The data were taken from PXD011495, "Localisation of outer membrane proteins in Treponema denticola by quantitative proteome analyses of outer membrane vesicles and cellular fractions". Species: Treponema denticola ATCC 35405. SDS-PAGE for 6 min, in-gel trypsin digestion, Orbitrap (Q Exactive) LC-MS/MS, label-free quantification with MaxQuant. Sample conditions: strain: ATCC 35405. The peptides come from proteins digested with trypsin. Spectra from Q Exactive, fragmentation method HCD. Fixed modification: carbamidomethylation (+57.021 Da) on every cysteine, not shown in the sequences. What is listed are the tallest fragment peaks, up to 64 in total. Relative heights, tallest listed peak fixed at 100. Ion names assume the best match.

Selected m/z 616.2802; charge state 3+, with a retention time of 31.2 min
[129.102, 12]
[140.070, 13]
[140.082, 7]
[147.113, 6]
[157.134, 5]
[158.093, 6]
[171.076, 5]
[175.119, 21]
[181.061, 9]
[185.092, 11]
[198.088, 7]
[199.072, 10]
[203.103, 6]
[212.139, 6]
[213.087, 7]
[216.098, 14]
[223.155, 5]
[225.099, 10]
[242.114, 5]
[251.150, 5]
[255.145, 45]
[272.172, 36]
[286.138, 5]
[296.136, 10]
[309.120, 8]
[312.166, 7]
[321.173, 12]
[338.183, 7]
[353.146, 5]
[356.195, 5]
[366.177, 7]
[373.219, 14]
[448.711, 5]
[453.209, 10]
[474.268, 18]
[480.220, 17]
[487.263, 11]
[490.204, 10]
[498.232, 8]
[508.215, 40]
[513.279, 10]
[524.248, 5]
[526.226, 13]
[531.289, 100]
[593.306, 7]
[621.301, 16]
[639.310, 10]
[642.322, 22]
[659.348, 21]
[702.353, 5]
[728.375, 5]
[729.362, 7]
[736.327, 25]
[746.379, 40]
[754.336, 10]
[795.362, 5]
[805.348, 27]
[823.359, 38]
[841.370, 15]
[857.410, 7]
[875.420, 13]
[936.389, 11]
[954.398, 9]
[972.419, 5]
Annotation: {"y1 +R": 175.119, "y2 +P": 272.172, "y3 +T": 373.219, "y4 +T": 474.268, "y5 +G": 531.289, "y6 +Q": 659.348, "y7 +S": 746.379, "y8 +E": 875.420, "b5": 526.226, "b6 +I": 639.310, "b7 +D": 754.336, "b8 +S": 841.370, "b9 +M": 972.419, "y1-NH3": 158.093, "y2-NH3": 255.145, "y3-NH3": 356.195, "y5-H2O": 513.279, "y6-NH3": 642.322, "y6-H2O(2+)": 321.173, "y7-H2O": 728.375, "y8-H2O": 857.410, "b2-H2O": 213.087, "b5-H2O": 508.215, "b6-H2O": 621.301, "b7-H2O": 736.327, "b8-H2O": 823.359, "b9-H2O": 954.398, "a2": 203.103, "a5": 498.232, "int SQ-H2O": 198.088, "int SQ": 216.098, "int HI-CO": 223.155, "int SH": 225.099, "int HI": 251.150, "int ASH": 296.136, "int SHI": 338.183, "int HID": 366.177, "int SHID": 453.209}
Leading candidate: ETASHIDSMESQGTTPR, 99%
Molecular formula: C73H119N23O31S | Calculated mass: 1845.8163 Da | Error: +1.3 ppm | Share of listed intensity explained: 74% | Bond coverage: 12 of 16 | Taxon: Treponema denticola